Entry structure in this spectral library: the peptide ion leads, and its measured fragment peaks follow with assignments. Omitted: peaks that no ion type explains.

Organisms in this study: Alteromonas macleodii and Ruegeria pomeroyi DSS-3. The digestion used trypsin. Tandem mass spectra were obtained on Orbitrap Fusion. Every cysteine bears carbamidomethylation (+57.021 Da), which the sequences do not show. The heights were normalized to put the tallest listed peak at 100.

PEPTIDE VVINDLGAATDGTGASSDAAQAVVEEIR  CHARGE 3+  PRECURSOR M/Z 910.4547
171.1491[36](a2)  175.1188[46](y1)  199.1440[58](b2)  200.1027[17](internal AQ)  271.1407[11](internal AAQ)  274.1022[11](internal TDG)
288.2029[55](y2)  343.1616[34](internal IND)  417.2452[34](y3)  442.2297[16](internal VIND)  541.2993[26](b5)  546.2891[59](y4)
645.3577[84](y5)  744.4237[73](y6)  782.4390[13](b8)  815.4623[100](y7)  853.4834[13](b9)  943.5207[63](y8)
1014.5585[64](y9)  1085.5938[38](y10)  1200.6198[33](y11)  1287.6545[31](y12)  1374.6852[42](y13)  1502.7328[15](y15)
1503.7477[15](y15 M+1)
Match confidence: confident

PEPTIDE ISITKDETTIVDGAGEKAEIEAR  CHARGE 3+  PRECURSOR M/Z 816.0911
173.1279[38](a2)  175.1187[87](y1)  201.1230[58](b2)  246.1557[100](y2)  565.7935[78](y11 2+)  623.3036[42](y12 2+)
688.3593[95](y6)  778.3969[45](y22 3+)  952.4686[78](y18 2+)  989.5286[36](b9)  1002.5167[61](y9)  1016.5231[44](y19 2+)
1067.0311[42](y20 2+)  1130.5819[90](y11)  1245.6096[83](y12)  1344.6803[56](y13)
Match confidence: confident

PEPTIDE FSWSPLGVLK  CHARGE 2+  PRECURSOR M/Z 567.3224
159.0916[100](imm(W))  171.1127[4](internal LG)  183.1490[7](internal PL-CO)  207.1127[58](a2)  211.1439[7](internal PL)  235.1075[23](b2)
246.1235[15](internal SW-CO)  260.1967[17](y2)  268.1654[16](internal PLG)  274.1184[18](internal SW)  313.7151[7](y6 2+)  355.1975[9](internal SPLG)
359.2643[5](y3)  367.2335[25](internal PLGV)  403.1757[9](b3-H2O)  416.2869[23](y4)  480.3178[10](internal PLGVL)  529.3704[6](y5)
626.4229[77](y6)  695.4467[5](y7-H2O)  713.4550[62](y7)  899.5344[33](y8)  986.5663[21](y9)
Match confidence: confident